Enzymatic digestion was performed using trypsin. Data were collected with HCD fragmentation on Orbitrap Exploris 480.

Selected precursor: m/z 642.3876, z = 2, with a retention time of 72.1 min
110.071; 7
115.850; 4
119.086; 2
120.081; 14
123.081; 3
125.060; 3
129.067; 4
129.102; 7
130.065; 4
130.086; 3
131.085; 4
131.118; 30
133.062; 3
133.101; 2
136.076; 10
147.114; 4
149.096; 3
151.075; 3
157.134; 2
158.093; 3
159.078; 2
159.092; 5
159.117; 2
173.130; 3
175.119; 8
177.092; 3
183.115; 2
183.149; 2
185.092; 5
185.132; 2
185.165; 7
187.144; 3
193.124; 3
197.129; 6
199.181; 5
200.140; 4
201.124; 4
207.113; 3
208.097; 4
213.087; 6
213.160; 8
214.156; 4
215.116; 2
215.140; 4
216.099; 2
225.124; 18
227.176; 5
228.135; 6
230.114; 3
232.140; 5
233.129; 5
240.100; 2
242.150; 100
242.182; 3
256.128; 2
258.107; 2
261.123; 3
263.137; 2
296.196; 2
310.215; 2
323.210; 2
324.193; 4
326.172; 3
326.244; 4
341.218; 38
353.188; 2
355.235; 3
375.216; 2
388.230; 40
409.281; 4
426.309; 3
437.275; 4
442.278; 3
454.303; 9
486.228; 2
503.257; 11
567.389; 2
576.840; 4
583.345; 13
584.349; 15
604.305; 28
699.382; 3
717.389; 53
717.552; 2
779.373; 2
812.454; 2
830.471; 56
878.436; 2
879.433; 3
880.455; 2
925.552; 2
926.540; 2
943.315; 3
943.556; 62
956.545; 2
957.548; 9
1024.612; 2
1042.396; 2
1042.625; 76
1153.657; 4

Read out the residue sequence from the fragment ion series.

At charge 2+, a precursor m/z of 642.3876 gives a neutral mass of 1282.761 Da.

The y ladder begins at 19.018 (water plus a proton) and is read from the C-terminus:
y1 175.119: +156.101 = R
y2 232.140: +57.021 = G
y? 388.230: +156.090 = a gap that fits R, or G + V (order open)
y? 503.257: +115.027 = D
y? 604.305: +101.048 = T
y? 717.389: +113.084 = L/I
y? 830.471: +113.082 = L/I
y? 943.556: +113.085 = L/I
y? 1042.625: +99.069 = V
MH+ - last y ion: 241.14 = a gap that fits L/I + Q (order open)

Here is the b series, read from the N-terminus and starting from a proton (1.007):
b2 242.150: +241.143 = a gap that fits L/I + Q (order open)
b3 341.218: +99.068 = V
b4 454.303: +113.085 = L/I
b5 567.389: +113.086 = L/I

Sequence with mass gaps: [gap 241.143]VLLLTD[gap 156.090]GR. Leu and Ile weigh the same, so both are written L.

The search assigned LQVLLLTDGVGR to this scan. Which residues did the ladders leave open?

241.143 = LQ (calculated 241.143)
156.090 = GV (calculated 156.090)
Whole peptide: calculated 1282.761 Da, measured 1282.761.

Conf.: 0.99
Peak labels: y(1)-NH3 158.09 | y(1) 175.12 | int(VL-CO) 185.17 | int(LT-CO) 187.14 | int(LT-H2O) 197.13 | int(LL-CO) 199.18 | int(QV-CO) 200.14 | int(VL) 213.16 | a(2) 214.16 | y(2)-NH3 215.12 | int(LT) 215.14 | b(2)-NH3 225.12 | int(LL) 227.18 | int(QV) 228.14 | y(2) 232.14 | b(2) 242.15 | b(3)-H2O 323.21 | b(3)-NH3 324.19 | int(VLL) 326.24 | b(3) 341.22 | y(4) 388.23 | a(4) 426.31 | b(4)-NH3 437.28 | b(4) 454.30 | y(5)-NH3 486.23 | y(5) 503.26 | b(5) 567.39 | y(11)-H2O^2+ 576.84 | y(6) 604.31 | y(7)-H2O 699.38 | y(7) 717.39 | y(8) 830.47 | y(9)-H2O 925.55 | y(9) 943.56 | y(10)-H2O 1024.61 | y(10) 1042.63 | y(11)-NH3 1153.66